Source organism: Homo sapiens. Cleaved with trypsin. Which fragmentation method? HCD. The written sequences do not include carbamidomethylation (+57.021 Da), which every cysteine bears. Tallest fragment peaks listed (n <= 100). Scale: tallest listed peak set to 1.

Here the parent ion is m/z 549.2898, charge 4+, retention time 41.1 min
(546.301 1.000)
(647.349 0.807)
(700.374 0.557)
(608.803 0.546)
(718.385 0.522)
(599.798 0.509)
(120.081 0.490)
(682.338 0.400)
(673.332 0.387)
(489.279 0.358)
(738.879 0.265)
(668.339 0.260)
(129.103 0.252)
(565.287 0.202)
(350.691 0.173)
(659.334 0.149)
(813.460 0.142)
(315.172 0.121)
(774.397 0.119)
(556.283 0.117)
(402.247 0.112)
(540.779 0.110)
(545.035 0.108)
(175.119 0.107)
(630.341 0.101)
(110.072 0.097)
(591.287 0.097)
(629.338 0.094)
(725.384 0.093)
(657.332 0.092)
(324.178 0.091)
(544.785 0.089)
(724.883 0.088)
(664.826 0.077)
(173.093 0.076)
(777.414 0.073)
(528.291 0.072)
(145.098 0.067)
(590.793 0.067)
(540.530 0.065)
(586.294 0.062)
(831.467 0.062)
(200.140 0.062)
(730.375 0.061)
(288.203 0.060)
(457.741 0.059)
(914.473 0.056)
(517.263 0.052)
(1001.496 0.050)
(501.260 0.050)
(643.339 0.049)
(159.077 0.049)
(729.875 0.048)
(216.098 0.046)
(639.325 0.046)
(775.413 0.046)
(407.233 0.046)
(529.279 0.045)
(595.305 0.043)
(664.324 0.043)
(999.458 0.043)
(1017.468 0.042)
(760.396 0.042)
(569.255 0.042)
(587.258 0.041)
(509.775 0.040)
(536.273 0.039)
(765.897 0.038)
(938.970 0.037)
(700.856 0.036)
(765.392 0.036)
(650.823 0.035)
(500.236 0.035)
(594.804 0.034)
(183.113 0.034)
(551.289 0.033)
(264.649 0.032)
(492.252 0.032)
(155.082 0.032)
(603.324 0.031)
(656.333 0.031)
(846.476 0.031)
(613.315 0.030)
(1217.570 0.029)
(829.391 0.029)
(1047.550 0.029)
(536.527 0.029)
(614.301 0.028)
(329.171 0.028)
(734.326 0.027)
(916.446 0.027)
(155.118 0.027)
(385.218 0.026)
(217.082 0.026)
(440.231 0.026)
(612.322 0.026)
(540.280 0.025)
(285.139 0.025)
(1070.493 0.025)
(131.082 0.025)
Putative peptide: KATSEIFHSQSFLATGSNLR
Estimated confidence: 99%
Alternatives: none close
Chemical formula: C96H152N28O31; Monoisotopic mass: 2193.1178 Da; Source protein: Septin-10 (SEPTIN10, Q9P0V9); Measured neutral mass: 2193.130 Da; Residues the ladder does not order: K1-A2, T3-E5
Fragment ions: {"546.301": "y5", "647.349": "y6", "700.374": "y7-H2O", "608.803": "b11++", "718.385": "y7", "599.798": "b11-H2O++", "120.081": "F immonium", "682.338": "b12++", "673.332": "b12-H2O++", "489.279": "y4", "738.879": "b13++", "565.287": "b10++", "350.691": "y7-H2O++", "813.460": "y8-H2O", "315.172": "y6-H2O++", "774.397": "b14++", "556.283": "b10-H2O++", "402.247": "y3", "545.035": "precursor-NH3++++", "175.119": "y1", "630.341": "b6", "110.072": "H immonium", "629.338": "y6-H2O", "324.178": "y6++", "544.785": "precursor-H2O++++", "173.093": "internal-AT", "777.414": "b7", "528.291": "y5-H2O", "145.098": "internal-AT-CO", "831.467": "y8", "200.140": "b2", "730.375": "b13-H2O++ isotope", "288.203": "y2", "457.741": "b8++", "914.473": "b8", "517.263": "b5", "501.260": "b9++", "159.077": "internal-TG", "729.875": "b13-H2O++", "216.098": "internal-SQ", "407.233": "y8-H2O++", "529.279": "y5-NH3", "760.396": "b7-NH3", "765.897": "b14-H2O++ isotope", "938.970": "y17-NH3++", "700.856": "y13-NH3++", "765.392": "b14-H2O++", "500.236": "b5-NH3", "183.113": "b2-NH3", "264.649": "y5-H2O++", "492.252": "b9-H2O++", "155.082": "internal-AT-H2O", "613.315": "b6-NH3", "385.218": "y3-NH3", "217.082": "internal-SE", "131.082": "internal-TG-CO"}